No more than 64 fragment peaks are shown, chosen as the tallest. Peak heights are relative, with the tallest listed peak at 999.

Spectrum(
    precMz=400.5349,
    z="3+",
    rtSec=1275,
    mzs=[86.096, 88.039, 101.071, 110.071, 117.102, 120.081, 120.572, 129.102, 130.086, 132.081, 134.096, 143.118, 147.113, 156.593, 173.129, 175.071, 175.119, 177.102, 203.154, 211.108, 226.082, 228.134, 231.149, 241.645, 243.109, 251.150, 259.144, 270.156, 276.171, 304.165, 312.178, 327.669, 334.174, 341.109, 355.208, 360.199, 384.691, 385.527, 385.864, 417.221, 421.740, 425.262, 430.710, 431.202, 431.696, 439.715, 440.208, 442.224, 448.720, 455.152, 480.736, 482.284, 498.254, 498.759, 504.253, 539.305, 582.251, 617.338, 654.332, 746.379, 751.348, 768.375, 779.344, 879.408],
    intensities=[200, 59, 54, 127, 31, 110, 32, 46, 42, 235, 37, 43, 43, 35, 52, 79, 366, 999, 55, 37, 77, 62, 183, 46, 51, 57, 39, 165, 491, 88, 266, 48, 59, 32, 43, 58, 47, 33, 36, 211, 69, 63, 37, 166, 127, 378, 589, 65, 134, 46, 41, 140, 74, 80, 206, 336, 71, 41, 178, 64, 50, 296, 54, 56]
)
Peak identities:
175.12 y1 +R
312.18 y2 +H
156.59 y2²⁺
425.26 y3 +L
482.28 y4 +G
241.65 y4²⁺
539.31 y5 +G
270.16 y5²⁺
654.33 y6 +D
327.67 y6²⁺
768.38 y7 +N
384.69 y7²⁺
448.72 y8²⁺ +Q
498.25 y9²⁺ +V
304.17 b2 +(cam)-FV
751.35 y7-NH3
879.41 y8-NH3
439.72 y8-H2O²⁺
440.21 y8-NH3²⁺
177.10 a1
276.17 a2
228.13 int. VQ
243.11 int. QN
251.15 int. LH
86.10 imm L/I
88.04 imm D
101.07 imm Q
110.07 imm H
120.08 imm F
498.76 y9²⁺ isotope
Assignment: (cam)-FVQNDGGLHR
Match probability: 85%
Modified residues: carbamidomethylation on the N-terminus
Monoisotopic mass: 1198.5843 Da
Precursor mass error: -1.2 ppm
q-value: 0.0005
Order taken from the database: none

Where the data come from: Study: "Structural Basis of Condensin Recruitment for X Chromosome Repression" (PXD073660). Taxon: Caenorhabditis elegans. Conditions of this sample: treatment: BS3 cross-linking; dose: 0.5 mM BS3; extract: in-gel trypsin digest of cross-linked bands. Cleavage enzyme: trypsin. Spectra were acquired on Orbitrap Ascend.